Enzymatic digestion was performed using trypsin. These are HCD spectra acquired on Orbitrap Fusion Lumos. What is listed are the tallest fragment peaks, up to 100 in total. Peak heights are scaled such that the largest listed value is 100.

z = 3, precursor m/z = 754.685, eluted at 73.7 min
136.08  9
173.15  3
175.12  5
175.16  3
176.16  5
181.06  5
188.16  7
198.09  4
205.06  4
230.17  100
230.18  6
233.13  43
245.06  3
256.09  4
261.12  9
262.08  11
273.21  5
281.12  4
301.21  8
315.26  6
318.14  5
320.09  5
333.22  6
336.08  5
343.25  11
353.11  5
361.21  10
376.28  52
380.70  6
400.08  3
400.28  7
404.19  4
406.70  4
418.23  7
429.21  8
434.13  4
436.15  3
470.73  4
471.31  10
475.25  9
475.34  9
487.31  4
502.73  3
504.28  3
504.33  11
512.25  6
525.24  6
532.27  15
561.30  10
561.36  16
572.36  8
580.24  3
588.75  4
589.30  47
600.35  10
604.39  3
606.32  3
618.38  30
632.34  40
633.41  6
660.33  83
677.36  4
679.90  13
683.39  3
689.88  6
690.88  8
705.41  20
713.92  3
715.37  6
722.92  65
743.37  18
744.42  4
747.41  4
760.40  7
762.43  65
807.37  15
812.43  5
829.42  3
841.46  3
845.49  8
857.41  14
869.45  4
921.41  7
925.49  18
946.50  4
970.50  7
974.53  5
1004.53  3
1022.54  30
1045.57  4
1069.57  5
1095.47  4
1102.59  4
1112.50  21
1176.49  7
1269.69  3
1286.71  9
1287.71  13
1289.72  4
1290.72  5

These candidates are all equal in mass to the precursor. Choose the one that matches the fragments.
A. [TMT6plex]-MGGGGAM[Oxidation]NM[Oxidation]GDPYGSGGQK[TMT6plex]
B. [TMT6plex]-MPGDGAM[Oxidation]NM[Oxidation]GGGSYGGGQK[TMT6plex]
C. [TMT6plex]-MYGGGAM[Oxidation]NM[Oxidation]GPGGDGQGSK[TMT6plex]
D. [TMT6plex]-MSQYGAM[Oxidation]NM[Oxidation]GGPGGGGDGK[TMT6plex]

[TMT6plex]-MGGGGAM[Oxidation]NM[Oxidation]GDPYGSGGQK[TMT6plex], option A. Matches among the b and y ions: 16 for A, 6 for B, 3 for C and 2 for D.

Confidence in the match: 99%
Peak labels: 376.28 = y1 +K[TMT6plex]; 504.33 = y2 +Q; 561.36 = y3 +G; 618.38 = y4 +G; 705.41 = y5 +S; 762.43 = y6 +G; 925.49 = y7 +Y; 1022.54 = y8 +P; 361.21 = b1 +[TMT6plex]-M; 418.23 = b2 +G; 475.25 = b3 +G; 532.27 = b4 +G; 589.30 = b5 +G; 660.33 = b6 +A; 807.37 = b7 +M[Oxidation]; 921.41 = b8 +N; 487.31 = y2-NH3; 744.42 = y6-H2O; 1004.53 = y8-H2O; 743.37 = b7-CH4SO; 857.41 = b8-CH4SO; 1176.49 = b11-CH4SO; 333.22 = a1; 504.28 = a4; 561.30 = a5; 632.34 = a6; 318.14 = internal PYG; 320.09 = internal M[Oxidation]GD; 434.13 = internal NM[Oxidation]GD; 136.08 = Imm-Y; 230.17 = whole tag